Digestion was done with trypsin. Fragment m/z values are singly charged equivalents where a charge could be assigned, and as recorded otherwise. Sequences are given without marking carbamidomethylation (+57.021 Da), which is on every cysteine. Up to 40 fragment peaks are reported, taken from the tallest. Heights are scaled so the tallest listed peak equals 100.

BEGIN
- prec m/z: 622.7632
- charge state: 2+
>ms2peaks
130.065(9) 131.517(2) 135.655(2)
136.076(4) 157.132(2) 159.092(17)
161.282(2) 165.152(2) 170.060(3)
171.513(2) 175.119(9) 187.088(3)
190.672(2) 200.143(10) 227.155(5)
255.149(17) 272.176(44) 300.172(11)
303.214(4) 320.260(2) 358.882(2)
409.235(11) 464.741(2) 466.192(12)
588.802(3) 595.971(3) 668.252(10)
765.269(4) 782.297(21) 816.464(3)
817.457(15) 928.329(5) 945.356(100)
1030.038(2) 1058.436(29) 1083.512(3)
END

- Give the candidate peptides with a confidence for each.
  WLYNSDMCR (0.99)

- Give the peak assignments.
  imm. Y (136.076) | imm. W (159.092) | y1 (175.119) | a2 (272.176) | b2 (300.172) | y3 (466.192) | y5 (668.252) | y6-NH3 (765.269) | y6 (782.297) | y7-NH3 (928.329) | y7 (945.356) | y8 (1058.436)

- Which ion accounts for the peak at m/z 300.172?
  At m/z 300.172: b2, corresponding to the first 2 residues (WL), charge 1+.

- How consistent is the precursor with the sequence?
  The m/z should be 622.7630 in theory, so the error is +0.3 ppm.

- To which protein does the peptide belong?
  Xaa-Pro aminopeptidase 3 (LOC113494580, A0A7E5VKQ5, Trichoplusia ni), residues 334 to 342.